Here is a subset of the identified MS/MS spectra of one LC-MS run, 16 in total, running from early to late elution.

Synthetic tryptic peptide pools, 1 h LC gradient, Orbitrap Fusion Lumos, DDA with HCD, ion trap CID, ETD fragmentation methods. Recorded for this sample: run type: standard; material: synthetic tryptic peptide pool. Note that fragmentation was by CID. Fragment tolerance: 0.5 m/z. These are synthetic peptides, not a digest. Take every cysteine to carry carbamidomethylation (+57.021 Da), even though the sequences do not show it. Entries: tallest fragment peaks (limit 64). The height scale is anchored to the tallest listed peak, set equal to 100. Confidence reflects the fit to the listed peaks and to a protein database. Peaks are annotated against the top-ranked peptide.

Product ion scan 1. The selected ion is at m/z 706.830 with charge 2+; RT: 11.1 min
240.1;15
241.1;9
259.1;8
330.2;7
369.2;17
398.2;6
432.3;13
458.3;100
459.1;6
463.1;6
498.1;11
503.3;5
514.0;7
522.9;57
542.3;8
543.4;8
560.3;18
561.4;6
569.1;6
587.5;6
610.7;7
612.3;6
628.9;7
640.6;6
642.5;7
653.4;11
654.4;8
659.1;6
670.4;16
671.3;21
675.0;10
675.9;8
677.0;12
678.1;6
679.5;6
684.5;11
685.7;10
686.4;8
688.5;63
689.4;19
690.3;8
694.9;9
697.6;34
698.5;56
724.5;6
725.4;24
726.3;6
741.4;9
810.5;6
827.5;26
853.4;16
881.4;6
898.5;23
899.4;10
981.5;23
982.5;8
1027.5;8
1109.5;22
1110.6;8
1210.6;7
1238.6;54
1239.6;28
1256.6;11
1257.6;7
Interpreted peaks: 240.1 -> b2; 369.2 -> b3; 432.3 -> y3; 458.3 -> y7++; 498.1 -> b4; 522.9 -> y8++; 542.3 -> y4-H2O; 560.3 -> y4; 561.4 -> y4 isotope; 569.1 -> b5; 587.5 -> y9++; 670.4 -> y5-H2O; 671.3 -> y5-NH3; 688.5 -> y5; 689.4 -> y5 isotope; 697.6 -> p-H2O++; 725.4 -> b6; 726.3 -> b6 isotope; 827.5 -> y6-NH3; 853.4 -> b7; 898.5 -> y7-NH3; 899.4 -> y7-NH3 isotope; 981.5 -> b8; 982.5 -> b8 isotope; 1027.5 -> y8-NH3; 1109.5 -> b9; 1110.6 -> b9 isotope; 1210.6 -> a10; 1238.6 -> b10; 1239.6 -> b10 isotope
Peptide: (pyro)-QQEEARQQQER, firm, 99%
Formula: C55H89N21O23
Monoisotopic mass: 1411.6440 Da
Order taken from the database: Q1-Q2

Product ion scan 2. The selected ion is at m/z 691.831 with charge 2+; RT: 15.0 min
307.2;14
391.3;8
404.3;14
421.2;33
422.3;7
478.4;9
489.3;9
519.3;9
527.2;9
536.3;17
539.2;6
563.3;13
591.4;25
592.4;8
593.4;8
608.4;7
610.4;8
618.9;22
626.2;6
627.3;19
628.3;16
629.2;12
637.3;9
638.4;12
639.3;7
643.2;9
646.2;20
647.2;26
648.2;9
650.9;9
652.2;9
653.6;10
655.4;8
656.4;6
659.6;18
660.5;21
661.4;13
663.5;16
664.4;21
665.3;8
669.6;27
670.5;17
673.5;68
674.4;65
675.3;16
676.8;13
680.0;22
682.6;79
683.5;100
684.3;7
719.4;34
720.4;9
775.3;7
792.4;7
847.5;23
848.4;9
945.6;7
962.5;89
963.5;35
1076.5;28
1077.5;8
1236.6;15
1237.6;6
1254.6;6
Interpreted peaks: 307.2 -> y2; 391.3 -> b3; 404.3 -> y3-NH3; 421.2 -> y3; 422.3 -> y3 isotope; 478.4 -> b4; 519.3 -> y4-NH3; 536.3 -> y4; 591.4 -> b5; 592.4 -> b5 isotope; 618.9 -> b10++; 664.4 -> y5; 665.3 -> y5 isotope; 682.6 -> p-H2O++; 719.4 -> b6; 720.4 -> b6 isotope; 775.3 -> y6-NH3; 792.4 -> y6; 847.5 -> b7; 848.4 -> b7 isotope; 945.6 -> b8-NH3; 962.5 -> b8; 963.5 -> b8 isotope; 1076.5 -> b9; 1077.5 -> b9 isotope; 1236.6 -> b10; 1237.6 -> b10 isotope
Peptide: RAYSLQQDNCK, firm, 99%
Formula: C56H91N19O20S
Monoisotopic mass: 1381.6408 Da
Order taken from the database: R1-Y3

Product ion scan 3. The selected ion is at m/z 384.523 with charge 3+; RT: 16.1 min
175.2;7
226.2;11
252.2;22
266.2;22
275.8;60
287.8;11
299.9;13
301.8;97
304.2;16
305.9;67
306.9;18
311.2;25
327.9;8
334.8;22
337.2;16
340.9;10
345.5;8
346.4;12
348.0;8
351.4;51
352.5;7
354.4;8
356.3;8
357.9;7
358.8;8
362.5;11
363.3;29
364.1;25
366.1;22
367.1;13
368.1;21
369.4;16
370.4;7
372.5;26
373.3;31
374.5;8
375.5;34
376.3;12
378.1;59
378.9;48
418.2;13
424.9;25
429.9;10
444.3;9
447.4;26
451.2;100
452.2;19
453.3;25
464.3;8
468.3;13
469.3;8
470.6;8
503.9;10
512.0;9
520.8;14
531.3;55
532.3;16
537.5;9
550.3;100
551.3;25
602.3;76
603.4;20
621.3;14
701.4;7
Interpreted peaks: 175.2 -> y1; 266.2 -> b4++; 275.8 -> y4++; 301.8 -> b5++; 304.2 -> y2; 311.2 -> y5++; 351.4 -> b6++; 418.2 -> b3; 424.9 -> b7++; 451.2 -> y3; 452.2 -> y3 isotope; 531.3 -> b4; 532.3 -> b4 isotope; 550.3 -> y4; 551.3 -> y4 isotope; 602.3 -> b5; 603.4 -> b5 isotope; 621.3 -> y5; 701.4 -> b6
Peptide: KECLAVM(ox)ER, firm, 99%
Formula: C46H82N14O16S2
Monoisotopic mass: 1150.5475 Da
Order taken from the database: K1-C3

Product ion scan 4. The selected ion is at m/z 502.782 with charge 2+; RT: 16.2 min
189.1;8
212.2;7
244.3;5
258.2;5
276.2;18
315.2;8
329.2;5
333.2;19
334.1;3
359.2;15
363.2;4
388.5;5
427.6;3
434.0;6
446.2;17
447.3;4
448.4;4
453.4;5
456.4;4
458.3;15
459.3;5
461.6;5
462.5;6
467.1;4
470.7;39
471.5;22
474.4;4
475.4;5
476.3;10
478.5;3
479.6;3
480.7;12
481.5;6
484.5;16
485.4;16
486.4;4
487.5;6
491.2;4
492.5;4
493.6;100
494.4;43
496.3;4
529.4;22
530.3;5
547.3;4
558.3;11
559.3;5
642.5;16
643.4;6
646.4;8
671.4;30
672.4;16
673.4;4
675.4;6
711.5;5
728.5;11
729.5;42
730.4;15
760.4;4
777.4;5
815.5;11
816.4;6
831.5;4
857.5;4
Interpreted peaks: 258.2 -> b2-H2O; 276.2 -> b2; 359.2 -> y3; 363.2 -> b3; 458.3 -> y4; 476.3 -> b4; 493.6 -> p-H2O++; 529.4 -> y5; 547.3 -> b5; 642.5 -> y6; 643.4 -> y6 isotope; 646.4 -> b6; 711.5 -> y7-H2O; 729.5 -> y7; 730.4 -> y7 isotope; 857.5 -> y8
Peptide: M(ox)KSLAVSPR, firm, 99%
Formula: C42H77N13O13S
Monoisotopic mass: 1003.5485 Da
Order taken from the database: S7-R9

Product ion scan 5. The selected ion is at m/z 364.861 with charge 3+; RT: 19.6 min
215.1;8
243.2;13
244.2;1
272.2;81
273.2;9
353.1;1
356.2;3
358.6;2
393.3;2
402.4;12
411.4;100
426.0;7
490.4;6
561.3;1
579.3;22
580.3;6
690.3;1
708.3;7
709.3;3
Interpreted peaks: 215.1 -> a2; 243.2 -> b2; 272.2 -> y2; 402.4 -> b7-H2O++; 411.4 -> b7++; 426.0 -> y7++; 490.4 -> y8++
Peptide: LESTFKDPR, good, 90%
Formula: C48H77N13O16
Monoisotopic mass: 1091.5611 Da
Order taken from the database: S3-D7, P8-R9

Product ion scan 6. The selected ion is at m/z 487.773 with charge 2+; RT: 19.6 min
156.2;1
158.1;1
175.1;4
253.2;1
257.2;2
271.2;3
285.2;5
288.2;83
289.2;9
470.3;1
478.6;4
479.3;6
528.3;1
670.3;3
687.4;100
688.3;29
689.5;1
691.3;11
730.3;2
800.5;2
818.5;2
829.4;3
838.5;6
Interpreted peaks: 158.1 -> y1-NH3; 175.1 -> y1; 271.2 -> y2-NH3; 288.2 -> y2; 478.6 -> p-H2O++; 670.3 -> b7-NH3; 687.4 -> b7; 688.3 -> b7 isotope
Peptide: RSSALGDLR, good, 90%
Formula: C39H71N15O14
Monoisotopic mass: 973.5305 Da
Order taken from the database: R1-D7

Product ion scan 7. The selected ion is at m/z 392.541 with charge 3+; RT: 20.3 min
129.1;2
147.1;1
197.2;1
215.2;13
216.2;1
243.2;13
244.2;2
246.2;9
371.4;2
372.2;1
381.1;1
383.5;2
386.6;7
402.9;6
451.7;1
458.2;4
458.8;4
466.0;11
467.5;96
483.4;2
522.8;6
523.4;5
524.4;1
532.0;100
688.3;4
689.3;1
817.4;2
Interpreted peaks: 215.2 -> a2; 243.2 -> b2 or b4++; 246.2 -> y2; 386.6 -> p-H2O+++; 402.9 -> y6++; 458.2 -> y7-H2O++; 466.0 -> b7++; 467.5 -> y7++; 522.8 -> y8-H2O++; 532.0 -> y8++
Peptide: IEELCREVK, firm, 99%
Formula: C49H86N14O17S
Monoisotopic mass: 1174.6016 Da
Order taken from the database: L4-E7, V8-K9

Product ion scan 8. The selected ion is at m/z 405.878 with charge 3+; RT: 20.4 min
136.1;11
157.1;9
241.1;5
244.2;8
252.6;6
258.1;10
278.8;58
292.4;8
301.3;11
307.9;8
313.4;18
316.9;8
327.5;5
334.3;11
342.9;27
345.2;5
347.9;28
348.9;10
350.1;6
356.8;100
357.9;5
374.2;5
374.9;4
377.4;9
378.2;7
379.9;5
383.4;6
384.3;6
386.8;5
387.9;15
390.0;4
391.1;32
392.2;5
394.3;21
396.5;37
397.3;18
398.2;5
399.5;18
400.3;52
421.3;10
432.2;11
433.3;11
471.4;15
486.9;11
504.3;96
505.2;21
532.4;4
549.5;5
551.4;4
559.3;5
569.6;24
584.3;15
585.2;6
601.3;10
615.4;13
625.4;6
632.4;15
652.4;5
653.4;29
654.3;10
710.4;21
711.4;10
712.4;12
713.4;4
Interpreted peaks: 136.1 -> Imm-Y; 241.1 -> b2-NH3; 244.2 -> y2; 252.6 -> y4++; 258.1 -> b2; 316.9 -> y5++; 347.9 -> b5-H2O++; 356.8 -> b5++; 374.2 -> y3-NH3; 391.1 -> y3; 392.2 -> y3 isotope; 400.3 -> p-H2O+++; 421.3 -> b3; 486.9 -> b7++; 504.3 -> y4; 505.2 -> y4 isotope; 584.3 -> b4; 585.2 -> b4 isotope; 615.4 -> y5-NH3; 632.4 -> y5; 712.4 -> b5; 713.4 -> b5 isotope
Peptide: TRYYQIM(ox)PK, firm, 99%
Formula: C55H86N14O15S
Monoisotopic mass: 1214.6118 Da
Order taken from the database: T1-R2, P8-K9

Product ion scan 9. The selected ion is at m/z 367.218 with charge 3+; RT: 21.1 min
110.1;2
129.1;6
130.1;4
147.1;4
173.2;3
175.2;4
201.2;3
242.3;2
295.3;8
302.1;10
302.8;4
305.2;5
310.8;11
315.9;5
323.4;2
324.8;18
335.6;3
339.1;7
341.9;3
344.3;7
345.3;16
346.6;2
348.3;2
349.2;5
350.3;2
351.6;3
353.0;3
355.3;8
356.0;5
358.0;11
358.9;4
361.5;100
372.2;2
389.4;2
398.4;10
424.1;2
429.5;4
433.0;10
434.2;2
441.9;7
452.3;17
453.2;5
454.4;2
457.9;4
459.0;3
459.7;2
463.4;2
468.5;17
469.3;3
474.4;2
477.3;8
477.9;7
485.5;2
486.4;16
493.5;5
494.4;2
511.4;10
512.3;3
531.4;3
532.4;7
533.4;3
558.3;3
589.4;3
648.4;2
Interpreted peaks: 110.1 -> Imm-H; 147.1 -> y1; 295.3 -> y5++; 305.2 -> y3; 324.8 -> b5++ or y8+++; 361.5 -> p-H2O+++; 398.4 -> b3 or b6++; 433.0 -> b7-H2O++; 452.3 -> y4; 453.2 -> y4 isotope; 468.5 -> b8-H2O++; 477.3 -> b8++; 486.4 -> y8++; 511.4 -> b4; 512.3 -> b4 isotope; 589.4 -> y5; 648.4 -> b5
Peptide: QRLIHFSAK, firm, 99%
Formula: C50H82N16O12
Monoisotopic mass: 1098.6298 Da
Order taken from the database: R2-I4, S7-A8

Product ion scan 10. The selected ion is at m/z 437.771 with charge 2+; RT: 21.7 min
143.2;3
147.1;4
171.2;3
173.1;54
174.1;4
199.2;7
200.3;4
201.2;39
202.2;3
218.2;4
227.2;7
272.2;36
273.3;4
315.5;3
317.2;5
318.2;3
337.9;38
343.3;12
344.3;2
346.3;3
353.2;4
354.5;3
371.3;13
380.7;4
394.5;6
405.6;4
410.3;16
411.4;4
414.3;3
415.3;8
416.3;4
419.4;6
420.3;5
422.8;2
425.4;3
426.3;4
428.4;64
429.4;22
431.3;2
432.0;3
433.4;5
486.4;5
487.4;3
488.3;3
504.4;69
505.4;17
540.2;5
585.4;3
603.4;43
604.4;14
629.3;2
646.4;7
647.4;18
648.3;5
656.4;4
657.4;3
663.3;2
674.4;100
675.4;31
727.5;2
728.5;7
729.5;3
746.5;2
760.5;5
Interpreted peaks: 147.1 -> y1; 173.1 -> a2; 201.2 -> b2; 218.2 -> y2; 272.2 -> b3; 337.9 -> y7++; 343.3 -> a4; 346.3 -> y3; 353.2 -> b4-H2O; 371.3 -> b4; 414.3 -> a5; 415.3 -> y4-H2O; 428.4 -> p-H2O++; 433.4 -> y4; 486.4 -> y5-H2O; 504.4 -> y5; 505.4 -> y5 isotope; 585.4 -> y6-H2O; 603.4 -> y6; 604.4 -> y6 isotope; 674.4 -> y7; 675.4 -> y7 isotope; 728.5 -> b8; 729.5 -> b8 isotope
Peptide: SLAVASKAK, firm, 99%
Formula: C38H71N11O12
Monoisotopic mass: 873.5284 Da
Order taken from the database: S1-L2

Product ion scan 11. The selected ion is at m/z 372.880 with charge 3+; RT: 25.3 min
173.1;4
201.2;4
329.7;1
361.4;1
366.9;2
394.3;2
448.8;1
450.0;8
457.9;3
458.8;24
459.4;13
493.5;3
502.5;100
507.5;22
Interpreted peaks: 173.1 -> a2; 201.2 -> b2; 450.0 -> y7-NH3++ or y7-H2O++; 458.8 -> y7++; 502.5 -> y8++
Peptide: LSEEIEKLR, firm, 99%
Formula: C48H85N13O17
Monoisotopic mass: 1115.6186 Da
Order taken from the database: E3-R9

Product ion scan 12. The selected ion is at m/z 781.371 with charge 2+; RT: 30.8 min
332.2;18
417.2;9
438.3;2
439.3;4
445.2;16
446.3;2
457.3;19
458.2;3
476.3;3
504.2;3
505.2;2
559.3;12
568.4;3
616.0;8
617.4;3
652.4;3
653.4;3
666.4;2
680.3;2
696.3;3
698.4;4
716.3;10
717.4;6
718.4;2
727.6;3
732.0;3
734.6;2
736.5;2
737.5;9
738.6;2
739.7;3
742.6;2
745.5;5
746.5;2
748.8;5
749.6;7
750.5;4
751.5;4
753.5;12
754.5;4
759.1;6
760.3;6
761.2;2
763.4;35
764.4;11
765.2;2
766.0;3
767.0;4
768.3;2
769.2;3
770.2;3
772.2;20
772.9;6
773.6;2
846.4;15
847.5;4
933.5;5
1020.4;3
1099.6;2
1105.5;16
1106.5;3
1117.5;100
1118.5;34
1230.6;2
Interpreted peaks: 332.2 -> b3; 417.2 -> a4; 439.3 -> y4-H2O; 445.2 -> b4; 446.3 -> b4 isotope; 457.3 -> y4; 458.2 -> y4 isotope; 559.3 -> y10++; 616.0 -> y11++; 680.3 -> y12++; 716.3 -> b7; 717.4 -> b7 isotope; 772.2 -> p-H2O++; 846.4 -> y7; 847.5 -> y7 isotope; 933.5 -> y8; 1020.4 -> y9; 1099.6 -> y10-H2O; 1105.5 -> b10; 1106.5 -> b10 isotope; 1117.5 -> y10; 1118.5 -> y10 isotope; 1230.6 -> y11
Peptide: MAEIPSSPYEPGQR, firm, 99%
Formula: C67H104N18O23S
Monoisotopic mass: 1560.7242 Da
Order taken from the database: M1-A2, P8-E10, P11-R14

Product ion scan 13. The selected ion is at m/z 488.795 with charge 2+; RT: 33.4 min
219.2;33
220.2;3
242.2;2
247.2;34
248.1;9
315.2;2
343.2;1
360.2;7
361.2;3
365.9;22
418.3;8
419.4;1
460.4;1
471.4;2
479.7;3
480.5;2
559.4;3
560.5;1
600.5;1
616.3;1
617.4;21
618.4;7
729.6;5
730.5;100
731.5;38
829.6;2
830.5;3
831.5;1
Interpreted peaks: 219.2 -> a2; 247.2 -> b2; 360.2 -> b3; 365.9 -> y7++; 418.3 -> y4; 419.4 -> y4 isotope; 559.4 -> b5; 560.5 -> b5 isotope; 617.4 -> y6; 618.4 -> y6 isotope; 729.6 -> b7; 730.5 -> y7; 731.5 -> y7 isotope; 829.6 -> y8; 830.5 -> b8; 831.5 -> b8 isotope
Peptide: FVIQAGITK, firm, 99%
Formula: C46H77N11O12
Monoisotopic mass: 975.5753 Da
Order taken from the database: Q4-A5, G6-I7

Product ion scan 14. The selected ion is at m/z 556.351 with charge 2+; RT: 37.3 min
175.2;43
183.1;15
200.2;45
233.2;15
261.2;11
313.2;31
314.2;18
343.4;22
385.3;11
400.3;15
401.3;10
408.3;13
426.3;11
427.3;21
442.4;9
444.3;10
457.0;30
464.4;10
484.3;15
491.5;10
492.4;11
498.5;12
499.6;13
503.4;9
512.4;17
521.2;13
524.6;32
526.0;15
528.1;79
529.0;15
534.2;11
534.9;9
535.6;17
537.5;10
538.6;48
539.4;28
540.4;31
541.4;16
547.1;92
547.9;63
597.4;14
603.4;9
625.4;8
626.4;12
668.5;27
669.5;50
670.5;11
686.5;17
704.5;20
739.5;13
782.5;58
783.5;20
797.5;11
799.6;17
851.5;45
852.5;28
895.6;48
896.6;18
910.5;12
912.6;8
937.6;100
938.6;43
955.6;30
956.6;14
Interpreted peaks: 175.2 -> y1; 183.1 -> b2-NH3; 200.2 -> b2; 313.2 -> b3; 400.3 -> y6++; 408.3 -> b4-H2O; 426.3 -> b4 or y3-H2O; 427.3 -> y3-NH3; 444.3 -> y3; 457.0 -> y7++; 547.1 -> p-H2O++; 668.5 -> b6 or y5-H2O; 686.5 -> y5; 799.6 -> y6; 912.6 -> y7; 937.6 -> b8; 938.6 -> b8 isotope
Peptide: AQILEILRR, firm, 98%
Formula: C49H90N16O13
Monoisotopic mass: 1110.6873 Da
Order taken from the database: A1-Q2, E5-I6, L7-R8

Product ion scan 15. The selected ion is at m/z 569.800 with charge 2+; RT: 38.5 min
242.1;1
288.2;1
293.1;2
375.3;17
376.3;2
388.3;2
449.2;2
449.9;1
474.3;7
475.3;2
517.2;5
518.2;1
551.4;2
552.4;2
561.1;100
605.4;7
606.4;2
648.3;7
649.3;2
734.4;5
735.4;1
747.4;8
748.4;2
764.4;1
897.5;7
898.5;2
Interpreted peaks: 242.1 -> b2; 288.2 -> y2; 375.3 -> y3; 376.3 -> y3 isotope; 388.3 -> b3-NH3; 449.2 -> y7++; 474.3 -> y4; 475.3 -> y4 isotope; 517.2 -> b4-NH3; 518.2 -> b4-NH3 isotope; 561.1 -> p-H2O++; 605.4 -> y5; 606.4 -> y5 isotope; 648.3 -> b5-NH3; 649.3 -> b5-NH3 isotope; 734.4 -> y6; 735.4 -> y6 isotope; 747.4 -> b6-NH3; 748.4 -> b6-NH3 isotope; 764.4 -> b6; 897.5 -> y7; 898.5 -> y7 isotope
Peptide: QLYEMVSLR, firm, 99%
Formula: C50H83N13O15S
Monoisotopic mass: 1137.5852 Da
Order taken from the database: Q1-L2, L8-R9

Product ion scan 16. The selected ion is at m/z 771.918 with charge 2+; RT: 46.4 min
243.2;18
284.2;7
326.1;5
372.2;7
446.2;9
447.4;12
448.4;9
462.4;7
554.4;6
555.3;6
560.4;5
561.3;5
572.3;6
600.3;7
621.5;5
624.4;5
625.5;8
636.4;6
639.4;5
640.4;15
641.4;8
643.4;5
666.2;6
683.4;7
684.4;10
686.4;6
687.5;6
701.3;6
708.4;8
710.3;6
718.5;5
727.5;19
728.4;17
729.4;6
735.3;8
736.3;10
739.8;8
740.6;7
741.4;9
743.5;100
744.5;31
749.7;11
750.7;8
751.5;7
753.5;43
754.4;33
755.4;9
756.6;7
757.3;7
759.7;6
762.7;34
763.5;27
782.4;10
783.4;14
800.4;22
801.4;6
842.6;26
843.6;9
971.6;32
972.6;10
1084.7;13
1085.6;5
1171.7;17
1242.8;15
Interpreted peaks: 284.2 -> b2-NH3; 462.4 -> y4; 554.4 -> b5-H2O; 572.3 -> b5; 683.4 -> b6-H2O; 684.4 -> b6-NH3; 701.3 -> b6; 743.5 -> y7; 744.5 -> y7 isotope; 762.7 -> p-H2O++; 782.4 -> b7-H2O; 783.4 -> b7-NH3; 800.4 -> b7; 801.4 -> b7 isotope; 842.6 -> y8; 843.6 -> y8 isotope; 971.6 -> y9; 972.6 -> y9 isotope; 1084.7 -> y10; 1085.6 -> y10 isotope; 1171.7 -> y11; 1242.8 -> y12
Peptide: WNASLEVPLASSIR, firm, 99%
Formula: C69H111N19O21
Monoisotopic mass: 1541.8202 Da
Order taken from the database: W1-N2, P8-A10, S11-R14